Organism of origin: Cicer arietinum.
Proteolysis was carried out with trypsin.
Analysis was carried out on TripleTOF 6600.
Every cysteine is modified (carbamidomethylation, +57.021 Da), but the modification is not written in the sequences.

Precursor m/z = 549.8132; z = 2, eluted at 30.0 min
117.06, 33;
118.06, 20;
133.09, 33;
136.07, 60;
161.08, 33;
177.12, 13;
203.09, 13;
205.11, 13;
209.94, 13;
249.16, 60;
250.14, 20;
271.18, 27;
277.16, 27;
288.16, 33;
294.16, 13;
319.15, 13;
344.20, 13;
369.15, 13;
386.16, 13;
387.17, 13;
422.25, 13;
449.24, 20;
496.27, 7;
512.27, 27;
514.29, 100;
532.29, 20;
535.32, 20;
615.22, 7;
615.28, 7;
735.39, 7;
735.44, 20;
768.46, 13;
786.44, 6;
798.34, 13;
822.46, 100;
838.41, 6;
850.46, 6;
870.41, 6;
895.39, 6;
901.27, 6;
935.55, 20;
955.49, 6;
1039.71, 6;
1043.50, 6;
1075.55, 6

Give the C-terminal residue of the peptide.
Lysine, K.

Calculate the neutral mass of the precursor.
First m/z − 1.00728, then × 2: 1097.612 Da.

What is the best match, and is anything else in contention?
YLSTVLFQK
Match confidence: high, 95%
Runners-up: none

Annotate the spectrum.
y4+	535.32
y6+	735.44
y7+	822.46
y8+	935.55
b2+	277.16
a2+	249.16
internal STV	288.16
imm. Y	136.07

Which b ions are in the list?
b2.

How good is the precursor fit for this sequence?
The m/z calculates to 549.8133, so the error is -0.2 ppm.